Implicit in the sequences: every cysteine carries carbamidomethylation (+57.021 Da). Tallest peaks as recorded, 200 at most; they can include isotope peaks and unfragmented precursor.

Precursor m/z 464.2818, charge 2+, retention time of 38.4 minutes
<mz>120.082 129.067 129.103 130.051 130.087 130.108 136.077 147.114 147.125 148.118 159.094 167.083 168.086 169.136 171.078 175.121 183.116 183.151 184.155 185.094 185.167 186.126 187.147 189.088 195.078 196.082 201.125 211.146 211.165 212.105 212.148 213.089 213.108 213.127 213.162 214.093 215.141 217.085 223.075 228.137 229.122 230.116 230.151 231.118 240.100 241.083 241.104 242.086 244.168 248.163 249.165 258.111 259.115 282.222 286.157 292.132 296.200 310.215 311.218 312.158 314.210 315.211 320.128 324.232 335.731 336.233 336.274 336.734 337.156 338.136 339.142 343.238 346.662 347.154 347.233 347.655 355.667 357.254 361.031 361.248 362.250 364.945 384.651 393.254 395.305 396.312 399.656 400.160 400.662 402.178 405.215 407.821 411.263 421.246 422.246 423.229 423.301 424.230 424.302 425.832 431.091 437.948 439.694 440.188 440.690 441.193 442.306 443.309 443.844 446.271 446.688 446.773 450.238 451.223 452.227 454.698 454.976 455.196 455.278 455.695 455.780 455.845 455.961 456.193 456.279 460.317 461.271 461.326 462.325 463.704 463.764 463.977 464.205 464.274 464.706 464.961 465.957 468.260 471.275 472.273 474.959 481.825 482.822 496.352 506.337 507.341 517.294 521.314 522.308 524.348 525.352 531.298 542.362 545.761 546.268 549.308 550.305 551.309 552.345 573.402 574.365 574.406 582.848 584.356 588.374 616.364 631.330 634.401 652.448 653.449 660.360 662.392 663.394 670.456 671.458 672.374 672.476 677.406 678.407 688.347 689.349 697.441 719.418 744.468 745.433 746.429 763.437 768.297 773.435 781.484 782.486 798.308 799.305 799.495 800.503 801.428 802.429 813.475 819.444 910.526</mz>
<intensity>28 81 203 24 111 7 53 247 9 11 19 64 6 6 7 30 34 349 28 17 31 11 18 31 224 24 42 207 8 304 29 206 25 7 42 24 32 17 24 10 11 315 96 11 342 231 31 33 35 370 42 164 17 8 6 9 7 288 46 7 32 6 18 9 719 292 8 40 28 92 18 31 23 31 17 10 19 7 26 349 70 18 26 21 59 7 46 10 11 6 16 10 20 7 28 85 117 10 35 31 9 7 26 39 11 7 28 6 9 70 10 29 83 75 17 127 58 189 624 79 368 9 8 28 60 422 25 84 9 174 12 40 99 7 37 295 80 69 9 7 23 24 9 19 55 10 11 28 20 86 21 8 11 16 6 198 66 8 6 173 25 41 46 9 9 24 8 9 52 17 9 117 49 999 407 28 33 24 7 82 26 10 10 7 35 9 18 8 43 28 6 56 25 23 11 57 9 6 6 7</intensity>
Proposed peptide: QEPIVLTK, 0.99
Elemental formula: C42H74N10O13
Calculated monoisotopic mass: 926.5437 Da
Precursor error: +5.8 ppm
Cleavages seen: 7 of 7
Source protein: Rho GTPase-activating protein 12 (ARHGAP12, Q8IWW6)
Position in protein: 412-419
Taxon: Homo sapiens
Precursor neutral mass: 926.549 Da
Residues the ladder does not order: none
Assignments:
147.11  y1
248.16  y2
361.25  y3
460.32  y4
573.40  y5
670.46  y6
335.73  y6²⁺
799.50  y7
258.11  b2
129.10  y1-H2O
130.09  y1-NH3
230.15  y2-H2O
343.24  y3-H2O
442.31  y4-H2O
652.45  y6-H2O
781.48  y7-H2O
240.10  b2-H2O
241.08  b2-NH3
337.16  b3-H2O
338.14  b3-NH3
450.24  b4-H2O
451.22  b4-NH3
549.31  b5-H2O
662.39  b6-H2O
763.44  b7-H2O
230.12  a2
455.28  precursor-H2O²⁺
183.15  internal PI-CO
185.17  internal IV-CO
187.15  internal LT-CO
211.15  internal PI
213.16  internal IV
215.14  internal LT
296.20  internal VLT-H2O
310.22  internal PIV
314.21  internal VLT
423.30  internal PIVL
524.35  internal PIVLT
130.11  y1-H2O 13C
148.12  y1 13C
184.16  internal PI-CO 13C
212.15  internal PI 13C
231.12  a2 13C
241.10  b2-H2O 13C
242.09  b2-NH3 13C
249.17  y2 13C
259.12  b2 13C
311.22  internal PIV 13C
315.21  internal VLT 13C
336.23  y6²⁺ 13C
336.73  y6²⁺ 13C2
339.14  b3-NH3 13C
362.25  y3 13C
424.30  internal PIVL 13C
443.31  y4-H2O 13C
452.23  b4-NH3 13C
455.78  precursor-H2O²⁺ 13C
525.35  internal PIVLT 13C
574.41  y5 13C
653.45  y6-H2O 13C
663.39  b6-H2O 13C
671.46  y6 13C
782.49  y7-H2O 13C
800.50  y7 13C

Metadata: The sample was taken from Homo sapiens. Fragmentation type: HCD.